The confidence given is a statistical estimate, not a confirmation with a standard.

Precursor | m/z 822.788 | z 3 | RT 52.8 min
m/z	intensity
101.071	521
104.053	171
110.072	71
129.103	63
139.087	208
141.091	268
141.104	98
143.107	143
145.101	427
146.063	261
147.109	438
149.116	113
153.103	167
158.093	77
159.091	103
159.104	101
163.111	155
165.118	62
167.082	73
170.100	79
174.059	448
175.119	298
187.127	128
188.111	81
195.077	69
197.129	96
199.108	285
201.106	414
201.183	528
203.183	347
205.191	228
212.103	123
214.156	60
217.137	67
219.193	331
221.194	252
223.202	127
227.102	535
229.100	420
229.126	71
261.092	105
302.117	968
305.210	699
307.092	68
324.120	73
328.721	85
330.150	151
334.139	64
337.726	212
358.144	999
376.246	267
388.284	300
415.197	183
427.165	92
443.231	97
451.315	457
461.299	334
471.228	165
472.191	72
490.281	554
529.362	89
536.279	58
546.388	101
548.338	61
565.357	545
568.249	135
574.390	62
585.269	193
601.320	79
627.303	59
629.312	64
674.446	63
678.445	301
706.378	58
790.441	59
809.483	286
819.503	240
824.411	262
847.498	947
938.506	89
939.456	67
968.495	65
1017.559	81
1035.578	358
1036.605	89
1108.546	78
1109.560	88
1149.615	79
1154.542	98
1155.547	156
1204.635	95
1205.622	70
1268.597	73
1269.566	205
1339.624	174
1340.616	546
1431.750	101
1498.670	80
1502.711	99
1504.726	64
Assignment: [Acetyl]-MQLK[iTRAQ8plex]PMEINPEMLNK[iTRAQ8plex] [0.90]
Matched intensity: 40%; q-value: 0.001
Assigned peaks: 451.32 y1+; 565.36 y2+; 678.45 y3+; 809.48 y4+; 1035.58 y6+; 1149.62 y7+; 174.06 b1+; 302.12 b2+; 415.20 b3+; 847.50 b4+; 1204.64 b7+; 1431.75 b9+; 548.34 y2-NH3+; 1017.56 y6-H2O+; 146.06 a1+; 819.50 a4+; 358.14 internal-PME; 471.23 internal-PMEI; 585.27 internal-PMEIN; 674.45 internal-QLK[iTRAQ8plex]; 790.44 internal-K[iTRAQ8plex]PME; 101.07 imm Q; 104.05 imm M; 305.21 tag ion

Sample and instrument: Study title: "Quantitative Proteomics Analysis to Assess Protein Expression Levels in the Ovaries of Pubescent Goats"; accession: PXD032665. Sample origin: Capra hircus. Sample conditions: strain: Anhui white goat; material: ovary; itraq mix: prepubertal and pubertal ovaries. The proteins underwent trypsin digestion. Instrument = Q Exactive HF.